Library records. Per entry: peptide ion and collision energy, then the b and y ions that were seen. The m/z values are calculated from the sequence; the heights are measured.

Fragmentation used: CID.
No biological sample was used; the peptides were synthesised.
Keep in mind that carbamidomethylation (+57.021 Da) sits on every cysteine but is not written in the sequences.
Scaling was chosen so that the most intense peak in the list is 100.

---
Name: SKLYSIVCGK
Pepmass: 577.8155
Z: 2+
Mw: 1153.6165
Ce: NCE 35
peak_list:
  204.134: 3  # y2
  216.134: 27  # b2
  329.218: 20  # b3
  332.178: 1  # y6(2+)
  364.165: 15  # y3
  396.237: 1  # b7(2+)
  463.233: 18  # y4
  470.252: 1  # y8(2+)
  476.252: 1  # b8(2+)
  492.282: 19  # b4
  504.763: 1  # b9(2+)
  534.299: 9  # y9(2+)
  576.317: 1  # y5
  663.349: 49  # y6
  692.398: 9  # b6
  791.466: 8  # b7
  826.413: 94  # y7
  939.497: 100  # y8
  951.497: 6  # b8
  1008.518: 2  # b9

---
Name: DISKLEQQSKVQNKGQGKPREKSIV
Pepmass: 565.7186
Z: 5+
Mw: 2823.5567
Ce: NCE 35
peak_list:
  222.626: 1  # b4(2+)
  223.652: 1  # y4(2+)
  229.118: 11  # b2
  231.170: 2  # y2
  244.485: 1  # y6(3+)
  279.168: 1  # b5(2+)
  288.174: 1  # y5(2+)
  316.150: 2  # b3
  318.202: 1  # y3
  319.534: 1  # y8(3+)
  338.542: 1  # y9(3+)
  343.690: 1  # b6(2+)
  366.224: 1  # y6(2+)
  381.228: 1  # y10(3+)
  386.544: 1  # b10(3+)
  407.719: 1  # b7(2+)
  414.751: 3  # y7(2+)
  419.566: 1  # b11(3+)
  442.933: 3  # y12(3+)
  444.245: 2  # b4
  446.297: 2  # y4
  462.253: 2  # b12(3+)
  471.748: 4  # b8(2+)
  480.948: 2  # y13(3+)
  507.309: 9  # y9(2+)
  523.634: 6  # y14(3+)
  542.965: 68  # b14(3+)
  556.657: 2  # y15(3+)
  557.329: 1  # b5
  561.972: 1  # b15(3+)
  571.338: 4  # y10(2+)
  575.340: 2  # y5
  579.312: 2  # b10(2+)
  599.849: 44  # y11(2+)
  604.659: 3  # b16(3+)
  623.666: 5  # b17(3+)
  628.846: 100  # b11(2+)
  663.896: 8  # y12(2+)
  666.364: 16  # b18(3+)
  671.052: 13  # y18(3+)
  686.372: 11  # b6
  692.875: 5  # b12(2+)
  698.715: 2  # b19(3+)
  713.738: 7  # y19(3+)
  720.918: 5  # y13(2+)
  731.441: 2  # y6
  749.897: 10  # b13(2+)
  750.749: 5  # b20(3+)
  784.947: 5  # y14(2+)
  794.447: 42  # y21(3+)
  813.944: 8  # b14(2+)
  814.430: 13  # b7
  828.494: 9  # y7
  834.481: 5  # y15(2+)
  836.461: 1  # b22(3+)
  837.145: 1  # y22(3+)
  842.455: 1  # b15(2+)
  865.472: 1  # b23(3+)
  866.156: 1  # y23(3+)
  898.529: 1  # y16(2+)
  903.167: 1  # b24(3+)
  906.484: 1  # b16(2+)
  934.995: 1  # b17(2+)
  942.489: 2  # b8
  956.589: 1  # y8
  1006.074: 1  # y18(2+)
  1013.610: 2  # y9
  1029.521: 1  # b9
  1047.569: 1  # b19(2+)
  1125.619: 1  # b20(2+)
  1141.669: 1  # y10
  1157.616: 1  # b10
  1198.690: 1  # y11
  1256.684: 1  # b11
  1354.246: 1  # b24(2+)
  1384.743: 1  # b12
  1498.786: 1  # b13

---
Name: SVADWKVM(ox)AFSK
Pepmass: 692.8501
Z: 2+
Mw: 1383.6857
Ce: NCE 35
peak_list:
  234.145: 11  # y2
  258.145: 4  # b3
  344.177: 1  # b6(2+)
  349.681: 1  # y6(2+)
  373.172: 19  # b4
  381.213: 9  # y3
  413.728: 2  # y7(2+)
  452.250: 16  # y4
  467.229: 1  # b8(2+)
  506.768: 55  # y8(2+)
  559.251: 19  # b5
  564.281: 26  # y9(2+)
  576.281: 1  # b10(2+)
  599.800: 100  # y10(2+)
  619.797: 2  # b11(2+)
  649.334: 5  # y11(2+)
  687.346: 1  # b6
  698.354: 16  # y6
  786.414: 15  # b7
  826.449: 38  # y7
  933.450: 6  # b8
  1004.487: 6  # b9
  1012.528: 42  # y8
  1127.555: 10  # y9
  1151.555: 12  # b10
  1198.593: 16  # y10
  1238.587: 7  # b11

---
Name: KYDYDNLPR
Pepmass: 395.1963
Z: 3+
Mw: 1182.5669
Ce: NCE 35
peak_list:
  175.119: 4  # y1
  193.132: 3  # y3(2+)
  204.100: 1  # b3(2+)
  250.153: 11  # y4(2+)
  272.172: 100  # y2
  285.632: 2  # b4(2+)
  292.166: 1  # b2
  307.666: 5  # y5(2+)
  343.145: 39  # b5(2+)
  385.256: 36  # y3
  389.198: 18  # y6(2+)
  400.167: 4  # b6(2+)
  407.193: 8  # b3
  446.712: 2  # y7(2+)
  456.709: 50  # b7(2+)
  499.299: 18  # y4
  505.235: 1  # b8(2+)
  528.243: 2  # y8(2+)
  570.256: 10  # b4
  614.326: 1  # y5
  685.283: 9  # b5
  777.389: 1  # y6
  799.326: 28  # b6
  912.410: 1  # b7

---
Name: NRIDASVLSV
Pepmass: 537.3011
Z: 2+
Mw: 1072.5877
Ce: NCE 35
peak_list:
  205.118: 23  # y2
  271.151: 1  # b2
  285.653: 1  # b5(2+)
  318.202: 13  # y3
  329.169: 1  # b6(2+)
  378.704: 5  # b7(2+)
  384.235: 2  # b3
  417.271: 3  # y4
  435.246: 33  # b8(2+)
  478.762: 100  # b9(2+)
  499.262: 2  # b4
  504.303: 4  # y5
  570.299: 5  # b5
  575.340: 1  # y6
  657.331: 6  # b6
  690.367: 1  # y7
  756.400: 36  # b7
  803.451: 2  # y8
  869.484: 56  # b8
  956.516: 4  # b9
  959.552: 1  # y9

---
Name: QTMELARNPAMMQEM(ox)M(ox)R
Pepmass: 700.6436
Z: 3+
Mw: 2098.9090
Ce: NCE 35
peak_list:
  230.114: 5  # b2
  235.099: 1  # y3(2+)
  322.154: 4  # y2
  361.154: 3  # b3
  429.169: 3  # y6(2+)
  469.190: 4  # y3
  490.197: 9  # b4
  494.690: 11  # y7(2+)
  521.261: 4  # b9(2+)
  530.208: 3  # y8(2+)
  556.779: 10  # b10(2+)
  578.734: 32  # y9(2+)
  598.232: 7  # y4
  603.281: 8  # b5
  622.300: 29  # b11(2+)
  635.756: 10  # y10(2+)
  674.318: 100  # b6
  713.807: 43  # y11(2+)
  726.291: 2  # y5
  749.325: 79  # y12(2+)
  805.867: 58  # y13(2+)
  816.371: 19  # b14(2+)
  830.419: 4  # b7
  857.331: 3  # y6
  870.388: 35  # y14(2+)
  935.909: 81  # y15(2+)
  944.462: 11  # b8
  963.406: 3  # b16(2+)
  986.432: 10  # y16(2+)
  988.372: 41  # y7
  1041.515: 3  # b9
  1059.409: 4  # y8
  1112.552: 3  # b10
  1156.462: 3  # y9
  1243.592: 4  # b11
  1270.505: 1  # y10
  1374.633: 1  # b12

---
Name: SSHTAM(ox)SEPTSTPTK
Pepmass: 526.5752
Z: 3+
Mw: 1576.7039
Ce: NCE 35
peak_list:
  156.569: 1  # b3(2+)
  173.110: 1  # y3(2+)
  175.071: 1  # b2
  207.093: 1  # b4(2+)
  223.634: 1  # y4(2+)
  242.611: 1  # b5(2+)
  248.160: 1  # y2
  267.150: 1  # y5(2+)
  312.130: 1  # b3
  316.129: 2  # b6(2+)
  345.213: 2  # y3
  359.645: 2  # b7(2+)
  366.200: 89  # y7(2+)
  413.178: 1  # b4
  424.166: 83  # b8(2+)
  430.722: 1  # y8(2+)
  446.261: 2  # y4
  472.693: 5  # b9(2+)
  474.238: 1  # y9(2+)
  484.215: 1  # b5
  533.293: 3  # y5
  547.755: 1  # y10(2+)
  566.732: 2  # b11(2+)
  583.274: 1  # y11(2+)
  617.256: 2  # b12(2+)
  631.250: 7  # b6
  634.341: 4  # y6
  702.327: 1  # y13(2+)
  716.306: 1  # b14(2+)
  718.282: 2  # b7
  731.393: 100  # y7
  847.325: 33  # b8
  860.436: 1  # y8
  947.468: 1  # y9
  1094.503: 1  # y10
  1233.505: 1  # b12

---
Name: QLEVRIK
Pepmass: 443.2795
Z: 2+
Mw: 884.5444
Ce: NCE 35
peak_list:
  147.113: 7  # y1
  242.150: 27  # b2
  258.187: 11  # y4(2+)
  260.197: 4  # y2
  313.685: 3  # b5(2+)
  322.708: 4  # y5(2+)
  370.227: 61  # b6(2+)
  371.193: 12  # b3
  379.250: 5  # y6(2+)
  416.298: 16  # y3
  470.261: 2  # b4
  515.366: 41  # y4
  626.362: 7  # b5
  644.409: 100  # y5
  739.446: 13  # b6
  757.493: 13  # y6

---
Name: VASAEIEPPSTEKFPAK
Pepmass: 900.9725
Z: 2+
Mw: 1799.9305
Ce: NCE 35
peak_list:
  258.145: 1  # b3
  315.203: 4  # y3
  329.182: 1  # b4
  454.248: 2  # y8(2+)
  458.225: 3  # b5
  462.271: 3  # y4
  551.301: 4  # y10(2+)
  571.309: 3  # b6
  590.366: 3  # y5
  670.341: 1  # b13(2+)
  672.364: 3  # y12(2+)
  700.351: 9  # b7
  719.409: 2  # y6
  736.885: 3  # y13(2+)
  772.404: 4  # y14(2+)
  792.401: 1  # b15(2+)
  797.404: 2  # b8
  815.920: 9  # y15(2+)
  820.456: 2  # y7
  827.920: 3  # b16(2+)
  851.438: 3  # y16(2+)
  894.457: 1  # b9
  907.488: 1  # y8
  981.489: 1  # b10
  1004.541: 6  # y9
  1082.536: 1  # b11
  1101.594: 100  # y10
  1211.579: 2  # b12
  1230.636: 23  # y11
  1339.674: 1  # b13
  1343.721: 10  # y12
  1472.763: 2  # y13
  1486.742: 8  # b14
  1543.800: 1  # y14
  1583.795: 1  # b15
  1630.832: 1  # y15
  1654.832: 1  # b16